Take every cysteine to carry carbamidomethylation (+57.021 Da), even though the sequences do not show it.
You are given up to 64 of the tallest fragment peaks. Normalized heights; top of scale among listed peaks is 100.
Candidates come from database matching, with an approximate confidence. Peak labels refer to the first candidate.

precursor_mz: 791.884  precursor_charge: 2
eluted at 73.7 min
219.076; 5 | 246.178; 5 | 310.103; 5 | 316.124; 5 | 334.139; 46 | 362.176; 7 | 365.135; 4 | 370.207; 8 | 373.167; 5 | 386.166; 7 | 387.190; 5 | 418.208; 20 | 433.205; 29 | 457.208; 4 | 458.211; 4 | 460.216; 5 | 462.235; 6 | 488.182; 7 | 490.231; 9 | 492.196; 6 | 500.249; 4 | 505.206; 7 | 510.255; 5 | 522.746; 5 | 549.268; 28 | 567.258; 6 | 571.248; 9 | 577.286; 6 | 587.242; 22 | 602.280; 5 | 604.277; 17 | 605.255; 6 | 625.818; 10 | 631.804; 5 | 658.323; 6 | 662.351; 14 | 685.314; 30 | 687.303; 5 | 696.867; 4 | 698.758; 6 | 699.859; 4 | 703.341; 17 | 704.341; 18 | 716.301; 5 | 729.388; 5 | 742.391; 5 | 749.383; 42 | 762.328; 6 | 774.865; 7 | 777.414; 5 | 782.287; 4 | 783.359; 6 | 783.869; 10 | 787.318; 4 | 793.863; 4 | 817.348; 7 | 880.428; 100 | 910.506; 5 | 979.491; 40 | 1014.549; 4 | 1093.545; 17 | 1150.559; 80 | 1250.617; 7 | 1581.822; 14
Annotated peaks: y4 549.27, y5 +L 662.35, y6 +S 749.38, y7 +M 880.43, y8 +V 979.49, y9 +N 1093.55, y10 +G 1150.56, b3 +ADF 334.14, b4 +V 433.21, b5 +G 490.23, b6 +N 604.28, b7 +V 703.34, b3-18 316.12, b6-17 587.24, b8-17 817.35, a5 462.24, precursor-17^2+ 783.36, int. VGNV 370.21, int. FVGN 418.21, int. MSLC 492.20
First choice: ADFVGNVMSLCIEK, probability 99%
Elemental formula: C68H111N17O22S2
Calculated mass: 1581.7531 Da
Explained intensity: 64%
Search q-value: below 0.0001
Protein match: Elongation factor 4 (lepA, A5FLU8)
Species: Flavobacterium johnsoniae
Measured neutral mass: 1581.753 Da
Residues the ladder does not order: A1-F3, C11-K14

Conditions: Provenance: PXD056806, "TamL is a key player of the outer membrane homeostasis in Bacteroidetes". Derived from Flavobacterium johnsoniae. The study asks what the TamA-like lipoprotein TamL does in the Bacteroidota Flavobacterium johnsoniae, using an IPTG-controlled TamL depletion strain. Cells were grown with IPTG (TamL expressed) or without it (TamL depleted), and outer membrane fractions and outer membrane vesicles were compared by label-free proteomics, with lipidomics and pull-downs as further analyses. The proteins were cleaved with trypsin. These spectra were measured on timsTOF Pro.